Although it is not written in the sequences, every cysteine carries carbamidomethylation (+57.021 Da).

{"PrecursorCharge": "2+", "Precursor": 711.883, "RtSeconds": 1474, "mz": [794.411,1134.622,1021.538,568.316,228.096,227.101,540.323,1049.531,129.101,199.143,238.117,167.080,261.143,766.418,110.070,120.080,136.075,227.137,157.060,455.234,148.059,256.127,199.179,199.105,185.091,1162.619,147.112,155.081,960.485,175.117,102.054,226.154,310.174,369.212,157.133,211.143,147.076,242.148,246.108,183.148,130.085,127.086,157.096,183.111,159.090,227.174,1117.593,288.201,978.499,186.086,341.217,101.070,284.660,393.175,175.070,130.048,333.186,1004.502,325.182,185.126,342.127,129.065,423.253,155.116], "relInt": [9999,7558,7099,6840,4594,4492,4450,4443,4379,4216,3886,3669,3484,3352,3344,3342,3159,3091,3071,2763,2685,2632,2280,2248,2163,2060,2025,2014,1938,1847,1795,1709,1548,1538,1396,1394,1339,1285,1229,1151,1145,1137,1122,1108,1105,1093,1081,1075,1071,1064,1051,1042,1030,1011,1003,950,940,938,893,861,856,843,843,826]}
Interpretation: RSPNLPEPSALIE, 99%
Mods: none
Calculated monoisotopic mass: 1421.7514 Da
Matched intensity: 46%
Bond coverage: 8 of 12
Measured neutral mass: 1421.751 Da
Peptide ends: one end was not made by the enzyme
Fragment matches: y1 (148.059), y2 (261.143), b4 (455.234), b5 (568.316), b6²⁺ (333.186), b7 (794.411), b9 (978.499), b10 (1049.531), b11 (1162.619), y1-H2O (130.048), b9-H2O (960.485), a5 (540.323), a7 (766.418), a10 (1021.538), a11 (1134.622), internal PSA-H2O (238.117), internal PSA (256.127), internal PSAL (369.212), immonium E (102.054)

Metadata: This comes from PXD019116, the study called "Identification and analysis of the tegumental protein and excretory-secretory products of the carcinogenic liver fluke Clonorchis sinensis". The study covers Rattus norvegicus and Clonorchis sinensis. Sample details: time: adult stage. For digestion, trypsin was used. The experiment used LTQ Orbitrap Elite as its mass spectrometer.